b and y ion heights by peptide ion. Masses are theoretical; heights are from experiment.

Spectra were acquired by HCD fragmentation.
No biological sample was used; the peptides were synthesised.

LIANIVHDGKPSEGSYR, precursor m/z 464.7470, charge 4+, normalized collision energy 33
175.119;97 y1,
227.175;172 b2,
298.213;12 b3,
338.182;22 y2,
398.185;489 y7(2+),
411.527;289 y11(3+),
412.255;50 b4,
425.214;34 y3,
444.549;136 y12(3+),
462.233;21 y8(2+),
482.236;365 y4,
482.244;365 y13(3+),
490.743;80 y9(2+),
520.258;140 y14(3+),
543.938;456 y15(3+),
548.257;201 y10(2+),
561.290;13 b16(3+),
581.632;68 y16(3+),
611.278;169 y5,
616.786;999 y11(2+),
666.321;556 y12(2+),
698.310;286 y6,
722.863;144 y13(2+),
779.884;159 y14(2+),
795.363;810 y7,
815.403;127 y15(2+),
923.458;26 y8,
980.480;160 y9,
1095.506;150 y10,
1232.565;40 y11

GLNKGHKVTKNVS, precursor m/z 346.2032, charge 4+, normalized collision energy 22
106.050;319 y1,
171.113;87 b2,
324.190;32 y6(2+),
366.552;33 y10(3+),
368.217;51 b7(2+),
388.237;41 y7(2+),
393.232;150 b11(3+),
404.567;999 y11(3+),
426.254;145 b12(3+),
442.261;178 y12(3+),
447.256;33 y4,
485.277;90 y9(2+),
532.322;74 b10(2+),
548.304;67 y5,
549.325;37 y10(2+),
589.344;80 b11(2+)

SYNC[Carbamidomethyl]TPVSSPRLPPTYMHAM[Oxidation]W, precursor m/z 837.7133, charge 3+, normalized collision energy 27
251.103;123 b2,
352.133;22 y2,
365.146;77 b3,
525.176;29 b4,
560.229;27 y4,
758.365;134 y12(2+),
801.881;60 y13(2+),
829.404;149 b15(2+),
845.397;132 y14(2+),
943.458;999 y16(2+),
993.982;318 y17(2+),
1073.997;155 y18(2+),
1131.019;186 y19(2+),
1149.486;28 y9

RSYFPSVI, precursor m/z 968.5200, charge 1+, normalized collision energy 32
231.170;164 y2,
244.140;216 b2,
407.204;301 b3,
415.255;999 y4,
554.272;679 b4,
562.324;203 y5,
738.357;219 b6,
837.425;554 b7

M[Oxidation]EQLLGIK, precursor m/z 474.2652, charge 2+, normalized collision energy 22
147.113;507 y1,
260.197;89 y2,
277.085;449 b2,
317.218;890 y3,
336.226;32 y6(2+),
405.144;258 b3,
430.302;423 y4,
518.228;265 b4,
543.386;516 y5,
631.312;228 b5,
671.445;999 y6,
688.333;130 b6,
800.488;354 y7,
801.417;186 b7